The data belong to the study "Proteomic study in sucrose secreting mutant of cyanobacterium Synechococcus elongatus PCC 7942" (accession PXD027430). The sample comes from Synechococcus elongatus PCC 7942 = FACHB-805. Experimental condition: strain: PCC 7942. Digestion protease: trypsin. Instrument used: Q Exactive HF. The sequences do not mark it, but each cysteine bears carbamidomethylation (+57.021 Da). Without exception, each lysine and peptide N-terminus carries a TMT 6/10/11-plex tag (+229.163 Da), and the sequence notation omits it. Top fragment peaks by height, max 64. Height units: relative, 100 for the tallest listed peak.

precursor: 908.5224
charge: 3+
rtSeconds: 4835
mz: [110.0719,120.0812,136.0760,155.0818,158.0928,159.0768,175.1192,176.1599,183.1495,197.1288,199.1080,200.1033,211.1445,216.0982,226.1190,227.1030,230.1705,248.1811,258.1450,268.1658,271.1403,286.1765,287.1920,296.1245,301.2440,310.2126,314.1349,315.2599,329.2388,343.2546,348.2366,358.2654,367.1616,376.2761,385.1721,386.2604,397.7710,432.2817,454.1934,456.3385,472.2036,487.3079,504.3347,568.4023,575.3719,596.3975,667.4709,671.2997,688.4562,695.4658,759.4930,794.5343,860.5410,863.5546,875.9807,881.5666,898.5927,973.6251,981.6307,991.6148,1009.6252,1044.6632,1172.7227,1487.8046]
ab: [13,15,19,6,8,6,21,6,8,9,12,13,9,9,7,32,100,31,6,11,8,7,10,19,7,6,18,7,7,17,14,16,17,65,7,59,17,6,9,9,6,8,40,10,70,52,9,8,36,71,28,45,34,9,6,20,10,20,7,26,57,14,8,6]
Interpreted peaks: 376.2761 (y1 +K), 504.3347 (y2 +Q), 575.3719 (y3 +A), 688.4562 (y4 +I), 759.4930 (y5 +A), 860.5410 (y6 +T), 973.6251 (y7 +L), 1044.6632 (y8 +A), 1172.7227 (y9 +Q), 287.1920 (b1 +G), 386.2604 (b2 +V), 596.3975 (b4 +PI), 695.4658 (b5 +V), 794.5343 (b6 +V), 881.5666 (b7 +S), 1009.6252 (b8 +Q), 863.5546 (b7-H2O), 991.6148 (b8-H2O), 358.2654 (a2), 568.4023 (a4), 667.4709 (a5), 981.6307 (a8), 159.0768 (int(SA)), 183.1495 (int(PI-CO)), 197.1288 (int(VP)), 199.1080 (int(PE-CO)), 200.1033 (int(AQ)), 211.1445 (int(PI)), 216.0982 (int(SQ)), 226.1190 (int(QP)), 227.1030 (int(PE)), 268.1658 (int(VVS-H2O)), 271.1403 (int(AQA)), 286.1765 (int(VVS)), 296.1245 (int(PES-H2O)), 310.2126 (int(VPI)), 314.1349 (int(PES)), 385.1721 (int(PESA)), 472.2036 (int(PESAS)), 230.1705 (cleaved tag)
Likeliest peptide: GVPIVVSQPESASAQALTAIAQK
P(correct): 0.90
Competing matches: -
Chemical formula: C115[13C]8H209N29[15N]2O37 | Monoisotopic mass: 2722.5635 Da | Bonds covered: 16 of 22 | Observed mass: 2722.545 Da | Order not shown by the fragments: P3-I4, P9-A14